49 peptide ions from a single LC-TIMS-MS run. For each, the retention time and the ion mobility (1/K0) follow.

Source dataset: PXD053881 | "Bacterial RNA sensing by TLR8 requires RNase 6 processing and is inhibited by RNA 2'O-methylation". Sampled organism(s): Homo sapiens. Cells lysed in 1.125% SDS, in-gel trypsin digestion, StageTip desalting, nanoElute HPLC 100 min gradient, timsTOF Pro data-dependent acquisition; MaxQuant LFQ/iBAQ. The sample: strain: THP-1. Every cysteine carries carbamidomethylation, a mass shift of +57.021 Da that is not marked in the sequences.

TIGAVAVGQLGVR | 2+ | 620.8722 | 54.0 min | 0.927
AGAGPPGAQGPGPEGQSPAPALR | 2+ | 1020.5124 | 35.9 min | 1.157
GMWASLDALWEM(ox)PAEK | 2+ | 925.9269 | 87.2 min | 1.116
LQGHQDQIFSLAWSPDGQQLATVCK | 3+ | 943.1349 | 77.2 min | 0.979
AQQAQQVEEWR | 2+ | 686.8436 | 23.1 min | 0.939
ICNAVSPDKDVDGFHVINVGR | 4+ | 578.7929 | 55.0 min | 0.860
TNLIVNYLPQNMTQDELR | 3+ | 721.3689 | 79.5 min | 0.894
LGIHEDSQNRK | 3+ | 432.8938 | 4.4 min | 0.727
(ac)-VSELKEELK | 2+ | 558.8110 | 32.5 min | 0.907
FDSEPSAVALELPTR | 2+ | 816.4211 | 67.8 min | 1.040
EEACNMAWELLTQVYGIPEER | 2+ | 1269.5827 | 92.9 min | 1.298
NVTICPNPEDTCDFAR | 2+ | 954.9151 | 52.5 min | 1.086
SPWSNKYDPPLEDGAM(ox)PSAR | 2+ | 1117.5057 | 46.3 min | 1.190
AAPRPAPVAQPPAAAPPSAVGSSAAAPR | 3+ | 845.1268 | 37.9 min | 0.989
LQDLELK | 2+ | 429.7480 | 29.6 min | 0.796
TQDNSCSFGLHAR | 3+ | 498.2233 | 17.4 min | 0.799
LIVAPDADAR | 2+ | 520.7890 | 28.3 min | 0.849
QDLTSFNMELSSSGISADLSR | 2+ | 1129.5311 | 81.2 min | 1.237
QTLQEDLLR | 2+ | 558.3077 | 44.2 min | 0.897
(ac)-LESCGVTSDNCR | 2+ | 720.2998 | 20.0 min | 0.953
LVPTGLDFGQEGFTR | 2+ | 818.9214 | 72.2 min | 1.049
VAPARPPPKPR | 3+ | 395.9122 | 6.0 min | 0.735
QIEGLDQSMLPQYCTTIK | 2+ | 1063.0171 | 71.4 min | 1.166
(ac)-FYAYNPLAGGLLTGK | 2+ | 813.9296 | 91.7 min | 1.054
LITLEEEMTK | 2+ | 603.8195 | 50.9 min | 0.908
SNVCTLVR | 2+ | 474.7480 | 18.3 min | 0.802
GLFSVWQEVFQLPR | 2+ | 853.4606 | 94.5 min | 1.091
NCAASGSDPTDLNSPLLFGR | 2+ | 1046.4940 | 70.6 min | 1.178
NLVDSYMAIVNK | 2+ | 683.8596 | 75.0 min | 0.978
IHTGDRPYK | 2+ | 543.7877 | 3.0 min | 0.835
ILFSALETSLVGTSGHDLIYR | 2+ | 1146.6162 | 85.2 min | 1.407
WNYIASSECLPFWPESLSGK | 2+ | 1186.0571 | 88.5 min | 1.256
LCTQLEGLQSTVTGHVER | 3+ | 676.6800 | 57.2 min | 0.930
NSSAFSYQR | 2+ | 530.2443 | 15.0 min | 0.840
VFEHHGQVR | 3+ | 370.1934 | 2.8 min | 0.711
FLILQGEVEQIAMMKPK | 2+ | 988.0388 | 82.6 min | 1.288
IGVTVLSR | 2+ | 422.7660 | 34.6 min | 0.774
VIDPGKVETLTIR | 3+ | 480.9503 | 50.4 min | 0.808
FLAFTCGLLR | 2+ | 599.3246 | 78.0 min | 0.907
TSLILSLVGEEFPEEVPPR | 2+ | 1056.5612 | 89.3 min | 1.190
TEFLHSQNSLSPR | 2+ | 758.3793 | 27.4 min | 1.005
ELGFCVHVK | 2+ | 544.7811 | 37.0 min | 0.872
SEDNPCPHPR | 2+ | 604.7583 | 2.9 min | 0.874
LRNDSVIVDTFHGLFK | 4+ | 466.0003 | 74.7 min | 0.786
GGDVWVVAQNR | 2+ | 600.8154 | 39.0 min | 0.883
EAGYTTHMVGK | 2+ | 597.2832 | 10.7 min | 0.914
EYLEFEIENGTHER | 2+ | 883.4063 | 51.6 min | 1.142
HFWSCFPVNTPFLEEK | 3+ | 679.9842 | 80.6 min | 0.850
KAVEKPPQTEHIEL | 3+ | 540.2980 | 24.4 min | 0.833